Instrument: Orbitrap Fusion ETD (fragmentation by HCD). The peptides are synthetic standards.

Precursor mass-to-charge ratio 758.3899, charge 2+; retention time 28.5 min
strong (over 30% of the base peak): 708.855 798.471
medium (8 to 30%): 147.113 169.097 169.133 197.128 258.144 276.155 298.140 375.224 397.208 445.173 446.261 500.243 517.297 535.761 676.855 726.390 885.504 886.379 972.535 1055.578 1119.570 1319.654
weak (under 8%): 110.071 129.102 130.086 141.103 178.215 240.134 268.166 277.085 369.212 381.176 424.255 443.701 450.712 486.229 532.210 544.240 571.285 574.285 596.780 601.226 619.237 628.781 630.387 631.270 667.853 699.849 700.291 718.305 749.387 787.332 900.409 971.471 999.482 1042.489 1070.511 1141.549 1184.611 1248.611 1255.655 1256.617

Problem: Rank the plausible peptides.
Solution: VPAEM[+15.9949]SSPALAAVEK
Conf.: very strong, 99%

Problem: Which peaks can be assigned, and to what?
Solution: 708.855 [y14^2+] | 798.471 [y8] | 726.390 [precursor-CH4SO^2+] | 972.535 [y10] | 676.855 [y14-CH4SO^2+] | 197.128 [b2] | 276.155 [y2] | 298.140 [int PAE] | 885.504 [y9] | 446.261 [y4] | 1319.654 [y13] | 258.144 [y2-H2O] | 169.133 [a2] | 1119.570 [y11] | 517.297 [y5] | 445.173 [int PAEM[+15.9949]] | 375.224 [y3] | 147.113 [y1] | 397.208 [b4] | 169.097 [int PA] | 1055.578 [y11-CH4SO] | 1255.655 [y13-CH4SO] | 1141.549 [b12] | 699.849 [y14-H2O^2+] | 1248.611 [y12] | 268.166 [b3] | 1184.611 [y12-CH4SO] | 749.387 [precursor-H2O^2+] | 999.482 [b10] | 630.387 [y6] | 129.102 [y1-H2O] | 700.291 [b7-H2O] | 544.240 [b5] | 369.212 [a4] | 1070.511 [b11] | 718.305 [b7] | 619.237 [int PAEM[+15.9949]SS] | 130.086 [y1-NH3] | 141.103 [int PA-CO] | 424.255 [int PALAA] | 631.270 [b6] | 532.210 [int PAEM[+15.9949]S] | 277.085 [int EM[+15.9949]]